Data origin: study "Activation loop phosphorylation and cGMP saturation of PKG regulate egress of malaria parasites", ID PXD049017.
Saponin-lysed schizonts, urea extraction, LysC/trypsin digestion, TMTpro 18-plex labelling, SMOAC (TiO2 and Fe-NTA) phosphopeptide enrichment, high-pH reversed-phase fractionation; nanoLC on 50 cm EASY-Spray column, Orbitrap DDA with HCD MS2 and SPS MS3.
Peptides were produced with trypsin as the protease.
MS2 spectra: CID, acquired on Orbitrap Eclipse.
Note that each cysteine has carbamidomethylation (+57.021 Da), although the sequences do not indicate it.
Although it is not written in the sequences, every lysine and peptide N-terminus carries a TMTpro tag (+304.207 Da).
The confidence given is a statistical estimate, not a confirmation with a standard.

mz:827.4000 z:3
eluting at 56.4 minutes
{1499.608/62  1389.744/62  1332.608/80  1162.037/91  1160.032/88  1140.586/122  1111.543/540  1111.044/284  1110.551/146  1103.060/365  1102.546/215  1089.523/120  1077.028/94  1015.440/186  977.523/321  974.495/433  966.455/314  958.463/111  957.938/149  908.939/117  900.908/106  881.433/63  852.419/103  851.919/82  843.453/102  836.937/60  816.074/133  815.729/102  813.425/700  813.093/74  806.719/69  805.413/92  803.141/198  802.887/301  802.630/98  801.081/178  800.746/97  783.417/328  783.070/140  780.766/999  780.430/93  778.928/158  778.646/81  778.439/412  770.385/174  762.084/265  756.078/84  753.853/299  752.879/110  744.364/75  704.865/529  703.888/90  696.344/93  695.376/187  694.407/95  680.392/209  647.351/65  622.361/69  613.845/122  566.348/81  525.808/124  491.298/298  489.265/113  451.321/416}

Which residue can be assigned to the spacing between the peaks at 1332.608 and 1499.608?
The distance between the peaks is 167.000, which fits the residue mass of serine (S) with phosphorylation, 166.998.

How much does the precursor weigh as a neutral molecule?
Using (m/z − 1.00728) × 3, the mass is 2479.178 Da.

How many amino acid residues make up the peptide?
Residue count: 12.

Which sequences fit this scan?
EKDS[+79.9663]NEDMYNDK
Conf.: probable, 95%
Close rivals: none in contention

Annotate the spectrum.
y1 (451.321), b3(2+) (491.298), b4-98(2+) (525.808), y2 (566.348), b6-98(2+) (647.351), y3 (680.392), b6(2+) (696.344), b7-98(2+) (704.865), b7(2+) (753.853), b8-98(2+) (770.385), y4 (843.453), b9-98(2+) (851.919), b9-98(2+) M+1 (852.419), b9(2+) (900.908), b10-98(2+) (908.939), b11-98(2+) (966.455), y5 (974.495), b11(2+) (1015.440), y6 (1089.523), y8 (1332.608), y9 (1499.608)